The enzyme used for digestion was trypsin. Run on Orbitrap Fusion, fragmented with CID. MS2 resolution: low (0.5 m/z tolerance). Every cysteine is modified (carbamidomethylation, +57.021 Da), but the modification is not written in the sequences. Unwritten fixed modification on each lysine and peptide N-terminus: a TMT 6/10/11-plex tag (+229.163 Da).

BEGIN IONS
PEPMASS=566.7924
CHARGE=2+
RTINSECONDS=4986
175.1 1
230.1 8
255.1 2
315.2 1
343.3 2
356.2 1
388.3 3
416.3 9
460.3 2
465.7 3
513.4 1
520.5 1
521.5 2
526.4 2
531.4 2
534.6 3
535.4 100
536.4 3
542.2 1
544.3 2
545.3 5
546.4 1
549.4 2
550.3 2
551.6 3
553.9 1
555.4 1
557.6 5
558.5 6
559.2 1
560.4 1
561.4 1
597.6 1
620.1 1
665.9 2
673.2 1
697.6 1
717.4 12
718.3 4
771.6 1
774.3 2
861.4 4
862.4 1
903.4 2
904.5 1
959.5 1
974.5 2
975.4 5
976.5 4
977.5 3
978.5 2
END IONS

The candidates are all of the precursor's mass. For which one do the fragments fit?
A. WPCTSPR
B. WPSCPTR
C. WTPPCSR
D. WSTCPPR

The peptide is WPCTSPR (A).

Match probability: 98%
Ion assignments: 717.4 y6 | 416.3 b1 | 718.3 y6 isotope | 861.4 b5 | 388.3 a1 | 774.3 b4 | 862.4 b5 isotope